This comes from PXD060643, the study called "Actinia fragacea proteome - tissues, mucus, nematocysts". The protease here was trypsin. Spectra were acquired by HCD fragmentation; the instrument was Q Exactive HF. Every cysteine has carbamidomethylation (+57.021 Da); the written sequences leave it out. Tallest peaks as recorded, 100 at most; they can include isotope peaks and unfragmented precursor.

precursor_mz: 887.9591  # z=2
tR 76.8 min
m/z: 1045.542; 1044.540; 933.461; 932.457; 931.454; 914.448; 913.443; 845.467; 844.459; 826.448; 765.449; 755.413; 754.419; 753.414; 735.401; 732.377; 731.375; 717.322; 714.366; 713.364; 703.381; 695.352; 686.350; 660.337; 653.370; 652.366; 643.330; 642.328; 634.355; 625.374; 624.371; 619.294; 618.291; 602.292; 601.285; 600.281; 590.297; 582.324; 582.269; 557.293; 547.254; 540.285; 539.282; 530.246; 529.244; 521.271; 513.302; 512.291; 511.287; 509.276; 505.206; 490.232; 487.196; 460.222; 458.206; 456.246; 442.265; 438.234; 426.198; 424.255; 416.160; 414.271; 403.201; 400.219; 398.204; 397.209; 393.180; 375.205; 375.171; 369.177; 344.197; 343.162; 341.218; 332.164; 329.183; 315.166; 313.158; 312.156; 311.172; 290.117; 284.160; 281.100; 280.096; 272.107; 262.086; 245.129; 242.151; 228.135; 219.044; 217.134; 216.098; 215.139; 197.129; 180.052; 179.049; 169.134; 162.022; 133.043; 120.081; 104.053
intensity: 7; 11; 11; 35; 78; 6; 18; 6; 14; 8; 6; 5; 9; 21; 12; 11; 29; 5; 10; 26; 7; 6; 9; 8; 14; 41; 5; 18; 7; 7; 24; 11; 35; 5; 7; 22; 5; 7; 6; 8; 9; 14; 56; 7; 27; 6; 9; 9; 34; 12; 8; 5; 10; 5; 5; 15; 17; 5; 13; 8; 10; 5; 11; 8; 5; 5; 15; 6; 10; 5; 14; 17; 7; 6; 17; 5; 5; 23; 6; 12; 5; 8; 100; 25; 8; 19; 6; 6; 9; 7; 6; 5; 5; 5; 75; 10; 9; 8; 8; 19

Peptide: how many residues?
18 residues long.

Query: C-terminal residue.
The residue is cysteine (C).

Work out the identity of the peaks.
  179.049 y1 +C
  280.096 y2 +T
  393.180 y3 +L
  931.454 y9
  1044.540 y10 +L
  290.117 b3 +ASM
  403.201 b4 +I
  490.232 b5 +S
  547.254 b6 +G
  618.291 b7 +A
  731.375 b8 +L
  844.459 b9 +L
  262.086 y2-18
  375.171 y3-18
  717.322 y7-18
  913.443 y9-18
  272.107 b3-18
  529.244 b6-18
  600.281 b7-18
  713.364 b8-18
  826.448 b9-18
  375.205 a4
  590.297 a7
  703.381 a8
  169.134 internal-PV-28
  197.129 internal-PV
  215.139 internal-LT
  216.098 internal-SGA
  228.135 internal-GGL
  242.151 internal-GAL
  312.156 internal-PVD
  329.183 internal-ISGA
  332.164 internal-SMI
  341.218 internal-GGLL
  343.162 internal-DGGL
  369.177 internal-PVDG
  426.198 internal-PVDGG
  539.282 internal-PVDGGL
  104.053 M immonium
  133.043 C(cam) immonium
  180.052 y1 iso1
  281.100 y2 iso1
  313.158 internal-PVD iso1
  530.246 b6-18 iso1
  540.285 internal-PVDGGL iso1
  601.285 b7-18 iso1
  602.292 b7-18 iso2
  619.294 b7 iso1
  714.366 b8-18 iso1
  732.377 b8 iso1
  845.467 b9 iso1
  914.448 y9-18 iso1
  932.457 y9 iso1
  933.461 y9 iso2
  1045.542 y10 iso1

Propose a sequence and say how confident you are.
ASMISGALLPVDGGLLTC
Estimated confidence: 99%
Next best: none

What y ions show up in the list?
y1, y2, y3, y9 and y10.

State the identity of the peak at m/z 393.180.
The m/z 393.180 peak is y3, meaning the last 3 residues (LTC), charge 1+.

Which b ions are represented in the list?
b3, b4, b5, b6, b7, b8 and b9.